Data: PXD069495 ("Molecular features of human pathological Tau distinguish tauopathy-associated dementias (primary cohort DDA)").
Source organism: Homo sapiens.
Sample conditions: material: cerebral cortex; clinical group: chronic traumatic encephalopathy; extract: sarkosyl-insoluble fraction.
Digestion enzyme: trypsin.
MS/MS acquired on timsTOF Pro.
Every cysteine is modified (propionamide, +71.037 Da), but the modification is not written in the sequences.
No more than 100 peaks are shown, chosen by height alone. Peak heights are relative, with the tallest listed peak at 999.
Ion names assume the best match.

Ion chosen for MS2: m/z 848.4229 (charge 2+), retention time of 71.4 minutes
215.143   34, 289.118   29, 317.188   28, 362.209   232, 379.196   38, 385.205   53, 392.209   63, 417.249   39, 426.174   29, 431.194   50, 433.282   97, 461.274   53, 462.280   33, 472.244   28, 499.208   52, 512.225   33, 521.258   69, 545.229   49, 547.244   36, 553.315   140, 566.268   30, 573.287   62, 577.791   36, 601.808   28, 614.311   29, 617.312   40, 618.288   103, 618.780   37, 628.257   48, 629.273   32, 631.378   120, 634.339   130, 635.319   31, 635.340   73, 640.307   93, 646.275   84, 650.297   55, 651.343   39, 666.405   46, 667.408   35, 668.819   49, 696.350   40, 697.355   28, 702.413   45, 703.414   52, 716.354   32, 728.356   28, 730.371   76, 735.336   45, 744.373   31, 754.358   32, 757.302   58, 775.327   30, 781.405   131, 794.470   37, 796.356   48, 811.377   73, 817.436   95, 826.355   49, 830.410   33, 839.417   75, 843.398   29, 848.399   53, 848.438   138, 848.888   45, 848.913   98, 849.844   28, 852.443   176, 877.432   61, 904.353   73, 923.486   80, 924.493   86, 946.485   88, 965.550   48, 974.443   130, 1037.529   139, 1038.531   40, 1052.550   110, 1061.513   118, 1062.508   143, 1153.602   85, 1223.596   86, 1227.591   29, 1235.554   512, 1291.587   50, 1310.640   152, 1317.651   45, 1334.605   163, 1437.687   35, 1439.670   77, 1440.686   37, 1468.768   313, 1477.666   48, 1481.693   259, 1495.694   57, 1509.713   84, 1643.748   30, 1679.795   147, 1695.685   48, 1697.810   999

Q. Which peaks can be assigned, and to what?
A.
y10 1235.554
y12 1481.693
b3 362.209
y11 1334.605
y9 isotope 1062.508
y5 631.378
y9 1061.513
y10^2+ 618.288
a4 433.282
y7 817.436
y8 946.485
precursor-18^2+ 839.417
b4 461.274
y6 702.413
b5-18 617.312
y3 417.249
b2 215.143
b4 isotope 462.280
b5 635.319

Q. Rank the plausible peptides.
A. TIFVCDEDATLELR
Match probability: 99%